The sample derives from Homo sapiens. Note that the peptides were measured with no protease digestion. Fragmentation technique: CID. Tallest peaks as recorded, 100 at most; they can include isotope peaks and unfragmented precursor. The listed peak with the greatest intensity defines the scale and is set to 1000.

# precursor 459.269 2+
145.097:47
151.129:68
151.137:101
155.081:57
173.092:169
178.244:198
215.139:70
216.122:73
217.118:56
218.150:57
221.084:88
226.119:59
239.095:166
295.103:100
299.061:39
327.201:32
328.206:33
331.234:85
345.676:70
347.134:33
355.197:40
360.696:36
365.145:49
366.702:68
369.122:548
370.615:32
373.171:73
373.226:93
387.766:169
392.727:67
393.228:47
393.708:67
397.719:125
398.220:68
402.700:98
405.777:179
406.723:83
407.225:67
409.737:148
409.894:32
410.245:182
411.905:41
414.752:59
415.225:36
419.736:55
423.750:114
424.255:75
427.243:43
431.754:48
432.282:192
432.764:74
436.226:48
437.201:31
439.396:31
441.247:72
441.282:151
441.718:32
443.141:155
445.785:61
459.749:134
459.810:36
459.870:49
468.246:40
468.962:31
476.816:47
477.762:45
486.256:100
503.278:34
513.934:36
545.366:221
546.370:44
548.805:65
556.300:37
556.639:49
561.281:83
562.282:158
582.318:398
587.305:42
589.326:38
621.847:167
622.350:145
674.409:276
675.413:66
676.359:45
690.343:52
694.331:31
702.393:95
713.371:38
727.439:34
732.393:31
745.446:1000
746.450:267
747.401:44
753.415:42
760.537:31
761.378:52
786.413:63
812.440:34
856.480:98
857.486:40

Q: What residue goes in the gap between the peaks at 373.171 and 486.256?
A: The peaks are 113.085 apart, matching leucine or isoleucine (L/I) with residue mass 113.084.

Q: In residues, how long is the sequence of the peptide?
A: It has 9 residues.

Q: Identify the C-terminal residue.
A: K (lysine).

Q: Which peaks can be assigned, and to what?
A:
mz,ion
218.150,y2
331.234,y3
432.282,y4
545.366,y5
674.409,y6
745.446,y7
373.226,y7^2
423.750,y8^2
173.092,b2
373.171,b4
486.256,b5
587.305,b6
727.439,y7-H2O
155.081,b2-H2O
226.119,b3-H2O
468.246,b5-H2O
753.415,b8-H2O
145.097,a2
424.255,y8^2 M+1
546.370,y5 M+1
675.413,y6 M+1
746.450,y7 M+1

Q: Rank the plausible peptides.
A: ATAELTIAK - confident

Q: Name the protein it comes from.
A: Centriolin (CNTRL, Q7Z7A1), residues 990 to 998.

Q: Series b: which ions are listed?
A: b2, b4, b5 and b6.

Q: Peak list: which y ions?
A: y2, y3, y4, y5, y6, y7 and y8.